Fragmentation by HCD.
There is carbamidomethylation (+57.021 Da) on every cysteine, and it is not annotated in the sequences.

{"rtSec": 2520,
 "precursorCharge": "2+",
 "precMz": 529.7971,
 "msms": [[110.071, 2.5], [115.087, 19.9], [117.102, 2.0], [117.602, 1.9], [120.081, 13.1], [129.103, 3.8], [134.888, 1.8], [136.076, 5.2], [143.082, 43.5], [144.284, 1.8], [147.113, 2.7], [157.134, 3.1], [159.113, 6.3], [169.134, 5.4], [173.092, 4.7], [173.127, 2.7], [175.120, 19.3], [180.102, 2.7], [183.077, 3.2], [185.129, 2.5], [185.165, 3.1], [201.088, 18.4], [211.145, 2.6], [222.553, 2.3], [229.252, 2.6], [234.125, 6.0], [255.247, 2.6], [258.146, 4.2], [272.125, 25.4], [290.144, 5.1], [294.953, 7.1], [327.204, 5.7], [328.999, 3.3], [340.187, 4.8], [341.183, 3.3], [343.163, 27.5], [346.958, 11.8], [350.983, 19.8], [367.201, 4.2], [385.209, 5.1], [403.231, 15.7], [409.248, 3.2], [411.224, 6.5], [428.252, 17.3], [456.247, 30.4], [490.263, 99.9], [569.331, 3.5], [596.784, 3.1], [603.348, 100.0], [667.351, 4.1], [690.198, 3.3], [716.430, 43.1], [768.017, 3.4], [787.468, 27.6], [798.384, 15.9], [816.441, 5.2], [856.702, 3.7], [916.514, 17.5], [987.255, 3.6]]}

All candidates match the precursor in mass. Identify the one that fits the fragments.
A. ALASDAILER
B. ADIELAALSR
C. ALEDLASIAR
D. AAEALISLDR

Option: D; peptide: AAEALISLDR. Counting the matched b and y ions gives 2 for A, 1 for B, 2 for C and 13 for D.

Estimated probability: 0.99
What each peak is: a2 115.087; b2 143.082; AL-CO internal 157.134; AE-CO internal 173.092; y1 175.120; AE-H2O internal 183.077; AL internal 185.129; AE internal 201.088; b3 272.125; y2 290.144; b4 343.163; AEAL internal 385.209; y3 403.231; a5 428.252; b5 456.247; y4 490.263; b6 569.331; y5 603.348; y6 716.430; y7 787.468; y8 916.514